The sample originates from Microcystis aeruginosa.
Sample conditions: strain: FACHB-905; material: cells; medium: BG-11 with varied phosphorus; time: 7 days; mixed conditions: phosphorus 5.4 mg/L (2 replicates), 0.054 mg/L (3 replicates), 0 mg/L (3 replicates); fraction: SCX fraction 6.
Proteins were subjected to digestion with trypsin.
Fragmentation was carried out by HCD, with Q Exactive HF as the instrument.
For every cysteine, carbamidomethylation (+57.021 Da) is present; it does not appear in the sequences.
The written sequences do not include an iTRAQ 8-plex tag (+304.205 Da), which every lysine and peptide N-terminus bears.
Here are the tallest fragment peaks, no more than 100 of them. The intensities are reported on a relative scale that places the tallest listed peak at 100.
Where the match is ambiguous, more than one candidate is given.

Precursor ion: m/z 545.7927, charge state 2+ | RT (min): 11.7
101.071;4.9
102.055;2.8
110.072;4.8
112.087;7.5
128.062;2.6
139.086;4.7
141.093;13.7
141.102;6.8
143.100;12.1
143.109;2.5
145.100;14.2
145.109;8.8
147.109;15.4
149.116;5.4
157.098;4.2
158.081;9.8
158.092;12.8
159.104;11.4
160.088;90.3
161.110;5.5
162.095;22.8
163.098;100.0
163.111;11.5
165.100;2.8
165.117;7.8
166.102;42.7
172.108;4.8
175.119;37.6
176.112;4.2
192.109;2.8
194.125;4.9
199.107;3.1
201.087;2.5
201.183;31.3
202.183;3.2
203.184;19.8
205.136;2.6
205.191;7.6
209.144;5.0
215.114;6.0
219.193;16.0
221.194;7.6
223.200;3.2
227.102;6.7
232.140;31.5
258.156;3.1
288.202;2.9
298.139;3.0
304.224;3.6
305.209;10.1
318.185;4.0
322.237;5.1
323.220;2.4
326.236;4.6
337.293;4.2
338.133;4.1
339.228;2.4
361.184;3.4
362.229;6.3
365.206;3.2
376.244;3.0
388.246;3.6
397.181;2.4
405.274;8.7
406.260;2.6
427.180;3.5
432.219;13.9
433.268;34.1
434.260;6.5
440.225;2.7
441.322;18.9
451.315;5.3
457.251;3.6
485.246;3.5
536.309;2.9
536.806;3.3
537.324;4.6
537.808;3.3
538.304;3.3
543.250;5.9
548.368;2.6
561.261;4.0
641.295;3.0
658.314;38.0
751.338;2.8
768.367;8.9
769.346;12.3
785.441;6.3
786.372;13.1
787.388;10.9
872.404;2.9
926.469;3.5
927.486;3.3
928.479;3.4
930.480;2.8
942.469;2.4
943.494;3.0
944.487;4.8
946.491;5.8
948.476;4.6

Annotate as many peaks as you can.
175.119 = y1, 232.140 = y2, 361.184 = y3, 432.219 = y4, 561.261 = y5, 658.314 = y6, 433.268 = b1, 158.092 = y1-NH3, 215.114 = y2-NH3, 543.250 = y5-H2O, 641.295 = y6-NH3, 405.274 = a1, 298.139 = internal PEA, 427.180 = internal PEAE, 101.071 = imm(Q), 102.055 = imm(E), 112.087 = imm(R-NH3), 305.209 = tag ion

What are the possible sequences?
1. QPEAEGR 0.99

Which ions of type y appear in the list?
y1, y2, y3, y4, y5 and y6.

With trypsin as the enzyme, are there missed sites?
It has none.

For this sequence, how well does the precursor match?
Error -1.2 ppm vs. calculated m/z 545.7933.

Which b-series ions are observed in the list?
b1.